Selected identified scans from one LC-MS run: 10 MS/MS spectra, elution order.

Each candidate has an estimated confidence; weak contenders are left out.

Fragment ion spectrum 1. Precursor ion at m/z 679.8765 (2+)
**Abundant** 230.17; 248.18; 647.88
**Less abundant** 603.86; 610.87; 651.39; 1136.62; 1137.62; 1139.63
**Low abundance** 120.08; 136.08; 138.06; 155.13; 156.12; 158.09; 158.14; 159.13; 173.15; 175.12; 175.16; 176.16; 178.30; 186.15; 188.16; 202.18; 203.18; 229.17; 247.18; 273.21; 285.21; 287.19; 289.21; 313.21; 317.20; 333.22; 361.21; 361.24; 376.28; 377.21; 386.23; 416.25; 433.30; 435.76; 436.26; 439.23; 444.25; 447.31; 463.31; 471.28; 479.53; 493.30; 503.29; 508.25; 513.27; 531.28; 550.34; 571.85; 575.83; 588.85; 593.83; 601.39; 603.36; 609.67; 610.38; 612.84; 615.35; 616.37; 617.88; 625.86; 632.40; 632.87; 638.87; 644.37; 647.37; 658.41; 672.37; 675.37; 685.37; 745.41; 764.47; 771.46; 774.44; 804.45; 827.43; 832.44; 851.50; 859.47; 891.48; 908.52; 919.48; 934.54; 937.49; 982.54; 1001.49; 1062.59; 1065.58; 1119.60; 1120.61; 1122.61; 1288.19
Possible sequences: {"(tmt)-M(ox)MSLTSSK(tmt)": 0.85, "something unlisted": 0.15}
Mass error: +2.5 ppm
Protein: Serine protease HTRA1 (Htra1, Q9R118)
Observed mass: 1357.738 Da
Order not fixed by the main ion series: none
Assignments: p-CH4SO++ (647.88), tag ion (230.17), y4+ (651.39), y3+ (550.34), y1+ (376.28), b3-CH4SO+ (531.28), y6+ (851.50), b4-CH4SO+ (644.37), y2+ (463.31), y5+ (764.47), b5-CH4SO+ (745.41), b2-CH4SO+ (444.25), y7+ (982.54), b6-CH4SO+ (832.44), b7-CH4SO+ (919.48), b1+ (377.21), b2+ (508.25)

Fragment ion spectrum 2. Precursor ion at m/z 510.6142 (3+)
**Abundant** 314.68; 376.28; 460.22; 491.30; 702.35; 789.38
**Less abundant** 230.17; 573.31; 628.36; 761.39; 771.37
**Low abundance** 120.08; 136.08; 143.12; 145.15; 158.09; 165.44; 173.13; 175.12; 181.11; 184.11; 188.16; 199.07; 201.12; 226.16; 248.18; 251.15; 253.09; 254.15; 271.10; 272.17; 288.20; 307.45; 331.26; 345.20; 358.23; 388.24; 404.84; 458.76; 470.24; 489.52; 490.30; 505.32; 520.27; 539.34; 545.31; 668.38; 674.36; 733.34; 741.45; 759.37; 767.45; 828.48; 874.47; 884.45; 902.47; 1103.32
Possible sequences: {"(tmt)-DDIESLHDK(tmt)": 0.99}
Mass error: +4.5 ppm
Protein: Cytoplasmic dynein 1 heavy chain 1 (Dync1h1, Q9JHU4)
Observed mass: 1528.821 Da
Order not fixed by the main ion series: none
Assignments: y2+ (491.30), b2+ (460.22), y1+ (376.28), b4+ (702.35), b5+ (789.38), y3++ (314.68), tag ion (230.17), y3+ (628.36), b3+ (573.31), b5-H2O+ (771.37), a5+ (761.39), a6+ (874.47), a4+ (674.36), b6+ (902.47), HD internal (253.09), b1+ (345.20), b6-H2O+ (884.45), a3+ (545.31), SL-CO internal (173.13), SL internal (201.12), b7++ (520.27), y5+ (828.48), y4+ (741.45), LH internal (251.15)

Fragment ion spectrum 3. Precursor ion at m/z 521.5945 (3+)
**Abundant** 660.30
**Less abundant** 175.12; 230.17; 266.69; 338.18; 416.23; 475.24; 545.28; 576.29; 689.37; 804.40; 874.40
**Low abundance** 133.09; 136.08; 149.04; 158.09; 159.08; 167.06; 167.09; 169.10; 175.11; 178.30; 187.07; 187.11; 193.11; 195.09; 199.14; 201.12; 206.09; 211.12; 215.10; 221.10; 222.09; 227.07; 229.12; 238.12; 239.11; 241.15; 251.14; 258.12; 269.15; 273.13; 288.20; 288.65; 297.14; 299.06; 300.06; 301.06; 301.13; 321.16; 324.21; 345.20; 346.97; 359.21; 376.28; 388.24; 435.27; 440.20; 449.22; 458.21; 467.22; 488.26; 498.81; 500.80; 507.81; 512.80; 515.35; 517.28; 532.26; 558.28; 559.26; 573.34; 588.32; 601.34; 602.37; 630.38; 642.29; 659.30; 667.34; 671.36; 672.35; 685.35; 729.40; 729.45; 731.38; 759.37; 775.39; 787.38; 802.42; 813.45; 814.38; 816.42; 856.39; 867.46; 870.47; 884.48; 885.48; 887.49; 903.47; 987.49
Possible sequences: {"(tmt)-DAEDVDLTHYR": 0.99}
Mass error: +2.6 ppm
Protein: Protein phosphatase 1 regulatory subunit 7 (Ppp1r7, Q3UM45)
Observed mass: 1561.762 Da
Order not fixed by the main ion series: none
Assignments: b4+ (660.30), b6+ (874.40), y4+ (576.29), b3+ (545.28), y3+ (475.24), y1+ (175.12), b2+ (416.23), tag ion (230.17), y6+ (804.40), y2+ (338.18), y5+ (689.37), b1+ (345.20), y3++ (238.12), TH internal (239.11), y3-NH3+ (458.21), y2-NH3+ (321.16), b5+ (759.37), DL-CO internal (201.12), y4++ (288.65), a3+ (517.28), a2+ (388.24), HY internal (301.13), imm. Y (136.08), DV-CO internal (187.11), b4-H2O+ (642.29), HY-CO internal (273.13), y1-NH3+ (158.09), y4-H2O+ (558.28), y4-NH3+ (559.26), b6-H2O+ (856.39), DL internal (229.12), y6-NH3+ (787.38), DV internal (215.10), b7+ (987.49), TH-CO internal (211.12), a5+ (731.38), y5-H2O+ (671.36), TH-H2O internal (221.10), DLTH internal (467.22), y5-NH3+ (672.35), y7+ (903.47)

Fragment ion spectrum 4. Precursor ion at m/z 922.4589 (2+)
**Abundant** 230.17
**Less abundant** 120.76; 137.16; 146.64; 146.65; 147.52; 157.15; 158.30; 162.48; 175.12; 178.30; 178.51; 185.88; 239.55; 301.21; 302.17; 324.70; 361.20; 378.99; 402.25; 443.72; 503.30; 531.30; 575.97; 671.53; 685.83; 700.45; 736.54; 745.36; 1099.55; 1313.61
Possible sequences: {"(tmt)-ATEPEEAAAPTGEWR": 0.90}
Mass error: +4.4 ppm
Protein: Metal transporter CNNM3 (Cnnm3, Q32NY4)
Observed mass: 1842.903 Da
Order not fixed by the main ion series: P4-A9, P10-E13
Assignments: tag ion (230.17), y12+ (1313.61), a3+ (503.30), b1+ (301.21), b3+ (531.30), y2+ (361.20), b9+ (1099.55), y6+ (745.36), b2+ (402.25), y1+ (175.12)

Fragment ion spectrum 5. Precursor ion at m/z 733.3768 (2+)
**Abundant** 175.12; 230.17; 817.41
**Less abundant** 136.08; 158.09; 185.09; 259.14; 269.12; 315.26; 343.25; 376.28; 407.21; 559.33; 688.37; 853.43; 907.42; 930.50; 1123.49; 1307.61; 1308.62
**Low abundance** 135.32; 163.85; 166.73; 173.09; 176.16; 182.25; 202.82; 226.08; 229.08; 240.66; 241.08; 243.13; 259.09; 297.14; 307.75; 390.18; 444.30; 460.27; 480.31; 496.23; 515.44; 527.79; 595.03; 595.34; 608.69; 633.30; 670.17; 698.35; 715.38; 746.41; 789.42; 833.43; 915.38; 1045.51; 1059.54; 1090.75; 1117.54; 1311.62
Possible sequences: {"(tmt)-LTDEEIEMTR": 0.99}
Mass error: +3.9 ppm
Protein: Mitochondrial-processing peptidase subunit alpha (Pmpca, Q9DC61)
Observed mass: 1464.739 Da
Order not fixed by the main ion series: M8-T9
Assignments: tag ion (230.17), y1+ (175.12), b5+ (817.41), y7+ (907.42), b3+ (559.33), b1+ (343.25), y1-NH3+ (158.09), y3+ (407.21), y9+ (1123.49), b6+ (930.50), a1+ (315.26), y2-NH3+ (259.14), b4+ (688.37), b7+ (1059.54), y3-NH3+ (390.18), EE-H2O internal (241.08), a5+ (789.42), EI internal (243.13), b2+ (444.30), EE internal (259.09)

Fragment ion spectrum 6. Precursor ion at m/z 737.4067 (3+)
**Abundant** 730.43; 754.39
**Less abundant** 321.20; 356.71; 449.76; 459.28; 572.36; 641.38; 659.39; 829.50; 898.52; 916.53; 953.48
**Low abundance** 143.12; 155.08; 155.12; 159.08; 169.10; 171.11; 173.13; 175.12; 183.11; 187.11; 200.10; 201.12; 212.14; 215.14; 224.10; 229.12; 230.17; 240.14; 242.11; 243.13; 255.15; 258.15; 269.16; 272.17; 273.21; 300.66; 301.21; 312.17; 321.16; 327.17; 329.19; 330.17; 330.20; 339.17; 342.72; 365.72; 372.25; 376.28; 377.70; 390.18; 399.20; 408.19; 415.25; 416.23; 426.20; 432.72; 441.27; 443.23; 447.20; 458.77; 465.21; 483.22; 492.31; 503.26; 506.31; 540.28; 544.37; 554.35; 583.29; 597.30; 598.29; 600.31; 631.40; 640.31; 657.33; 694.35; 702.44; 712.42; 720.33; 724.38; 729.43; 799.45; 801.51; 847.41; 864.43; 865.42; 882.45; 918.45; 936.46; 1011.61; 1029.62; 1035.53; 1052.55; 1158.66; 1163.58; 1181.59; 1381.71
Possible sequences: {"(tmt)-AASISAVSLEVAQPGPSSGPR": 0.99}
Mass error: +3.5 ppm
Protein: Basement membrane-specific heparan sulfate proteoglycan core protein (Hspg2, E9PZ16)
Observed mass: 2209.198 Da
Order not fixed by the main ion series: none
Assignments: y8+ (754.39), b6+ (730.43), b8-H2O+ (898.52), b5+ (659.39), b7+ (829.50), y10+ (953.48), b4+ (572.36), b5-H2O+ (641.38), b8+ (916.53), b3+ (459.28), b6-H2O+ (712.42), y7+ (657.33), y9+ (882.45), SI internal (201.12), SI-CO internal (173.13), y11+ (1052.55), y9-NH3+ (865.42), b10+ (1158.66), y6+ (600.31), SAV-H2O internal (240.14), LE internal (243.13), y12+ (1181.59), SLE internal (330.17), b2+ (372.25), tag ion (230.17), a6+ (702.44), y3+ (329.19), PG internal (155.08), y9-H2O+ (864.43), b9-H2O+ (1011.61), y2-NH3+ (255.15), a4+ (544.37), y4+ (416.23), b4-H2O+ (554.35), y7-NH3+ (640.31), b1+ (301.21), VS-H2O internal (169.10), a7+ (801.51), y3-NH3+ (312.17), y6-NH3+ (583.29), AV internal (171.11), AV-CO internal (143.12), y5+ (503.26), y8++ (377.70), y2+ (272.17), y4-NH3++ (200.10), y1+ (175.12), SI-H2O internal (183.11), VS internal (187.11), y6++ (300.66), y10-NH3+ (936.46), b3-H2O+ (441.27), y14+ (1381.71), PGPS internal (339.17), y9-H2O++ (432.72), EV internal (229.12), b9+ (1029.62), GPS-H2O internal (224.10), SAV internal (258.15), LE-CO internal (215.14), y4-NH3+ (399.20), a5+ (631.40), PGPSS internal (426.20), AS internal (159.08), y11-NH3+ (1035.53), PGPSSG internal (483.22), GPS internal (242.11), y12-H2O+ (1163.58), a1+ (273.21)

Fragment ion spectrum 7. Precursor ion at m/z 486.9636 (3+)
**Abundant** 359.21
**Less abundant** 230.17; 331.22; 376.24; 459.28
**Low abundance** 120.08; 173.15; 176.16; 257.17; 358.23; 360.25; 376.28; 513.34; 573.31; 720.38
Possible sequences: {"(tmt)-IDDFILHK(tmt)": 0.90}
Mass error: +2.9 ppm
Protein: Protein kinase C theta type (Prkcq, Q02111)
Observed mass: 1457.869 Da
Order not fixed by the main ion series: I1-D3
Assignments: tag ion (230.17), b3+ (573.31), y1+ (376.28), b4+ (720.38), y2+ (513.34), y2++ (257.17), imm. F (120.08)

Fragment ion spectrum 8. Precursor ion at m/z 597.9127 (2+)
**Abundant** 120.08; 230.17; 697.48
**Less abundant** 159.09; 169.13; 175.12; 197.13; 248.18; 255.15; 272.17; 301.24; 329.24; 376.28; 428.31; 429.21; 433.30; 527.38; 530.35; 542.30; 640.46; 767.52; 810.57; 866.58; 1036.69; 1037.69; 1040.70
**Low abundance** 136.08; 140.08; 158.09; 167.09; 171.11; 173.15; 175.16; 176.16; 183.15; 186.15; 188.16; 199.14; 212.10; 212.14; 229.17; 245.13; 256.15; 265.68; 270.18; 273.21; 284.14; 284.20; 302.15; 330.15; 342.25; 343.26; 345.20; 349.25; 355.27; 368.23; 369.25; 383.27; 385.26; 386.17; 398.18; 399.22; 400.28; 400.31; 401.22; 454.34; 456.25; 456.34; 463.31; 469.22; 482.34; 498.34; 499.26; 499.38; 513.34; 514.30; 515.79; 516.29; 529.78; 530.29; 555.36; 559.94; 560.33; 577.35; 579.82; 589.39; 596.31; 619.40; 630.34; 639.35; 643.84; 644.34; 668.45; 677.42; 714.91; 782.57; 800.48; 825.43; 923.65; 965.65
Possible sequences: {"(tmt)-VVVLGLLPR": 0.99}
Mass error: +3.8 ppm
Protein: Platelet-activating factor acetylhydrolase IB subunit alpha1 (Pafah1b3, Q61205)
Observed mass: 1193.811 Da
Order not fixed by the main ion series: none
Assignments: tag ion (230.17), b5+ (697.48), y2-NH3+ (255.15), b1+ (329.24), y8+ (866.58), b3+ (527.38), b6+ (810.57), a1+ (301.24), b2+ (428.31), y2+ (272.17), y1+ (175.12), b4+ (640.46), y7+ (767.52), y6+ (668.45), a6+ (782.57), y1-NH3+ (158.09), y5+ (555.36), b7+ (923.65), VVLG internal (369.25), VLGL internal (383.27), y3-NH3+ (368.23), VLG internal (270.18), LGL internal (284.20), y3+ (385.26), a2+ (400.31), a3+ (499.38), y4+ (498.34)

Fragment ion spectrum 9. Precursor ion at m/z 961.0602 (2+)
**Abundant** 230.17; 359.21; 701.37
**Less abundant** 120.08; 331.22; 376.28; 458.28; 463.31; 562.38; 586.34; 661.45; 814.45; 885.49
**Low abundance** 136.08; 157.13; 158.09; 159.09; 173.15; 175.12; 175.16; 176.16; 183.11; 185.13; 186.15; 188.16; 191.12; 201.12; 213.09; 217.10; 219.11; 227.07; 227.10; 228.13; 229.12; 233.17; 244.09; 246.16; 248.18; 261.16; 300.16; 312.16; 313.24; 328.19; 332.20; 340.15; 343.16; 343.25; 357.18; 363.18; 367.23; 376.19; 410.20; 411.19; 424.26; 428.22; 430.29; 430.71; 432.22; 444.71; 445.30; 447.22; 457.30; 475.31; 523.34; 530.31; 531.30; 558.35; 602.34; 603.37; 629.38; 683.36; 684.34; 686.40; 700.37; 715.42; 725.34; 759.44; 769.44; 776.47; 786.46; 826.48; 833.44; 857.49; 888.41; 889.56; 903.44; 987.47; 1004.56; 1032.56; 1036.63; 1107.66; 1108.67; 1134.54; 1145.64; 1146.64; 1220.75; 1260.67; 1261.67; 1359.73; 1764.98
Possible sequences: {"(tmt)-EVQDLAFLDVVSK(tmt)": 0.99}
Mass error: +4.4 ppm
Protein: Rap1 GTPase-GDP dissociation stimulator 1 (Rap1gds1, E9Q912)
Observed mass: 1920.106 Da
Order not fixed by the main ion series: none
Assignments: tag ion (230.17), b4+ (701.37), b1+ (359.21), y2+ (463.31), y1+ (376.28), b6+ (885.49), a1+ (331.22), b5+ (814.45), b2+ (458.28), y3+ (562.38), imm. F (120.08), y4+ (661.45), b3+ (586.34), a2+ (430.29), b9+ M+1 (1261.67), b7+ (1032.56), b9+ (1260.67), y5+ (776.47), y6+ (889.56), FLD internal (376.19), a3+ (558.35), a5+ (786.46), QD internal (244.09), VQD internal (343.16), DLAF internal (447.22), DLA internal (300.16), y7+ (1036.63), DL internal (229.12), a7+ (1004.56), a6+ (857.49), y8+ M+1 (1108.67), y8+ (1107.66), QDL internal (357.18), DL-CO internal (201.12), LAF internal (332.20), b8+ M+1 (1146.64), y9+ (1220.75), AF internal (219.11), QDLA internal (428.22), b8+ (1145.64), VQ internal (228.13), LA-CO internal (157.13), b10+ (1359.73), AF-CO internal (191.12), LDV internal (328.19), FL-CO internal (233.17), b4-NH3+ (684.34), y2-H2O+ (445.30), b4-H2O+ (683.36), y5-NH3+ (759.44), FL internal (261.16), LA internal (185.13)
Probable second peptide in the scan: (tmt)-HGGEDYVFSLLTGYC(cam)EPPTGVSLR, 3+, precursor 961.82. Ions: y1+ (175.12), b5+ (725.34), y8+ (826.48), b6+ (888.41), b7+ (987.47), b8+ (1134.54)

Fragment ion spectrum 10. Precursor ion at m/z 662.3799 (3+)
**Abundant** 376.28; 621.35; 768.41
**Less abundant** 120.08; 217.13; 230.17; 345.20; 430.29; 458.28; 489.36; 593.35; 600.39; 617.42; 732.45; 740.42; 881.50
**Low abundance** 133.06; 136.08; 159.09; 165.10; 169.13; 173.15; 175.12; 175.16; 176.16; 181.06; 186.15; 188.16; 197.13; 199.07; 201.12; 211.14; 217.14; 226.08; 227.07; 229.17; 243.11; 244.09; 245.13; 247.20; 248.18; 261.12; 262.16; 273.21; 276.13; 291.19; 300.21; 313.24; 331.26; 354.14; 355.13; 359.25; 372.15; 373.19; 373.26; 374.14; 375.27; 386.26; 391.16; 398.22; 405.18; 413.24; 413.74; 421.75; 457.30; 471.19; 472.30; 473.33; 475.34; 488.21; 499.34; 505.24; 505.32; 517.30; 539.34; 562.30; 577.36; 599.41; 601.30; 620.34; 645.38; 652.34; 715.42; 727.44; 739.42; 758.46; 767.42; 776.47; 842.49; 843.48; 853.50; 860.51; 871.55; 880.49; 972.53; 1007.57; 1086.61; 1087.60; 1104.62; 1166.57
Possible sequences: {"(tmt)-DIYFLPFQDQLK(tmt)": 0.99}
Mass error: +5.2 ppm
Protein: von Willebrand factor A domain-containing protein 8 (Vwa8, Q8CC88)
Observed mass: 1984.118 Da
Order not fixed by the main ion series: none
Assignments: b3+ (621.35), b4+ (768.41), y1+ (376.28), b2+ (458.28), b5+ (881.50), tag ion (230.17), imm. F (120.08), y2+ (489.36), PF-CO internal (217.13), a4+ (740.42), b1+ (345.20), y4+ (732.45), y3+ (617.42), y3-NH3+ (600.39), a3+ (593.35), a2+ (430.29), PF internal (245.13), y5+ (860.51), a5+ (853.50), y5-NH3+ (843.48), imm. Y (136.08), PFQ internal (373.19), QD internal (244.09), y6+ (1007.57), PFQD internal (488.21), y7+ (1104.62), FQ internal (276.13), y5-H2O+ (842.49), QDQ internal (372.15), FQD internal (391.16), y5-H2O++ (421.75), y1-NH3+ (359.25), y4-NH3+ (715.42), y7-NH3+ (1087.60), y3-H2O+ (599.41), LP internal (211.14), y7-H2O+ (1086.61)

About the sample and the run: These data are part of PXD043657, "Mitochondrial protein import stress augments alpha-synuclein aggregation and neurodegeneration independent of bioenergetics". The sample originates from Mus musculus. Triton X-100 insoluble spinal cord fraction, EasyPep trypsin/Lys-C digestion, TMT labelling, pooled, high-pH reversed-phase fractionation into 8 fractions, 135 min nanoLC gradient, Orbitrap Fusion Lumos, MS2 at 50k resolution. Conditions of this sample: material: spinal cord, Triton X-100 insoluble fraction; extract: 0.5% Triton X-100 insoluble fraction. Enzyme used for proteolysis: trypsin. The mass spectrometer used for acquisition was Orbitrap Fusion Lumos.